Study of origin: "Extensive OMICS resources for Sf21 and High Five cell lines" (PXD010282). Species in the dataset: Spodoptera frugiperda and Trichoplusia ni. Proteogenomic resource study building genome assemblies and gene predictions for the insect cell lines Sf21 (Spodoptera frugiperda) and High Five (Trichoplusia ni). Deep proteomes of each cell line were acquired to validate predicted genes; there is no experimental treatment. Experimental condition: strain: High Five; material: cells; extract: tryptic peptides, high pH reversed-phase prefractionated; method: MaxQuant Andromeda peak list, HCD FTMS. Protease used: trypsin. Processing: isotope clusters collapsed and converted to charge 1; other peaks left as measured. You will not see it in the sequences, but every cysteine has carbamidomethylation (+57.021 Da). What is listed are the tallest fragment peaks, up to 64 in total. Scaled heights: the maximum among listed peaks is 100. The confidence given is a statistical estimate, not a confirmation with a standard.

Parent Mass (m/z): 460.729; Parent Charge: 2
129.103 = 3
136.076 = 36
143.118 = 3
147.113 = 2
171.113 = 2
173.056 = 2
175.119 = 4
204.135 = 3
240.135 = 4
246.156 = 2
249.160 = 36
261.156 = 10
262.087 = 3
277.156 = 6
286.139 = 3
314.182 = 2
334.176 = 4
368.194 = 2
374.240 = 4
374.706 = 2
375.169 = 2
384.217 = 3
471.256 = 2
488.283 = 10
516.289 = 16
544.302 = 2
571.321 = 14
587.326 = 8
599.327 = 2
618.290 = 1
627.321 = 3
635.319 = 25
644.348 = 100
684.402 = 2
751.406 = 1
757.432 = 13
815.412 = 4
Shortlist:
1. DGIM(ox)NLGGK | 0.99
PTMs: oxidation on M4 | Formula: C37H65N11O14S | Theoretical neutral mass: 919.4433 Da | Observed mass: 919.443 Da | Stretches of unproven order: D1-G2
Explained peaks:
m/z 129.103: y1-H2O+
m/z 147.113: y1+
m/z 173.056: b2+
m/z 204.135: y2+
m/z 261.156: y3+
m/z 286.139: b3+
m/z 374.240: y4+
m/z 374.706: y7++
m/z 471.256: y5-NH3+
m/z 488.283: y5+
m/z 571.321: y6-CH4SO+
m/z 618.290: y6-NH3+
m/z 635.319: y6+
m/z 684.402: y7-CH4SO+